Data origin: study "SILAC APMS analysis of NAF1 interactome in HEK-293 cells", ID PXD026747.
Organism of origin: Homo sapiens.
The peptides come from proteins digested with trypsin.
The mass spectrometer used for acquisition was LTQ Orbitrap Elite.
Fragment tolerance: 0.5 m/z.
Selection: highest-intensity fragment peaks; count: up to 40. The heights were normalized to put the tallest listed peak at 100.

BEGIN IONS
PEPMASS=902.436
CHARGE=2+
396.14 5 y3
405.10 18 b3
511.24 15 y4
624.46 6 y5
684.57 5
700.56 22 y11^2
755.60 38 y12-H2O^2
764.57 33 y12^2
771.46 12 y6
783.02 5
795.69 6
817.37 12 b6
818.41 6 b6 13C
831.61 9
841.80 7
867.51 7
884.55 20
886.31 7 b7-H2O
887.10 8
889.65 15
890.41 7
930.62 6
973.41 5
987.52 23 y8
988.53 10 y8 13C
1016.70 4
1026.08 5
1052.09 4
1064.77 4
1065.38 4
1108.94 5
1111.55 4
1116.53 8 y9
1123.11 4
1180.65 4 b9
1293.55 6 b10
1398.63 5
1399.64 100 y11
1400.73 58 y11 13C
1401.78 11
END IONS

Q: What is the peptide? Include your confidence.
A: YIQPWESEFIDSQR[Label:13C(6)] (99%)

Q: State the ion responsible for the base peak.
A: Identity of m/z 1399.64: y11 - the last 11 residues (PWESEFIDSQR), charge 1+.